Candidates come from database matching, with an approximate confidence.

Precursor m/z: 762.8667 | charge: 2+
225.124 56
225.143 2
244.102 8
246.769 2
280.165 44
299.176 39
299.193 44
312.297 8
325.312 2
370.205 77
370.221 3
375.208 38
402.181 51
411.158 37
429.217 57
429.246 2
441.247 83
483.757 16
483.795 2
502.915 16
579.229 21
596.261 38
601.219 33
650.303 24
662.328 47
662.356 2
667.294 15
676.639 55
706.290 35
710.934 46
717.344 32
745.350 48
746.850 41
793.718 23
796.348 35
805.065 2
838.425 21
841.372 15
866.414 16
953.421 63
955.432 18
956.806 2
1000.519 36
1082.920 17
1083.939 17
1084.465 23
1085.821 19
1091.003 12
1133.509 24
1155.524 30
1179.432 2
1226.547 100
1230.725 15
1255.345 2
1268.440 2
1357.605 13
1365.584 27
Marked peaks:
y3 +MPK: 375.208
y7: 838.425
y8 +D: 953.421
y9 +M: 1084.465
y10 +A: 1155.524
y11 +A: 1226.547
b2 +[+57.0215]-LQ: 299.176
b3 +A: 370.205
b4 +A: 441.247
b10-NH3: 1133.509
internal-QAAM: 402.181
Possible sequences: {"[+57.0215]-LQAAMDTSFQMPK": "55%"}
Precursor neutral mass: 1523.719 Da

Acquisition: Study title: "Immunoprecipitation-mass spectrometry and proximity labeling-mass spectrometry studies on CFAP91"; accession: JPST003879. In terms of species, the sample is from Mus musculus. The sample: method: nanoLC-MS/MS, timsTOF Pro. The digestion used trypsin.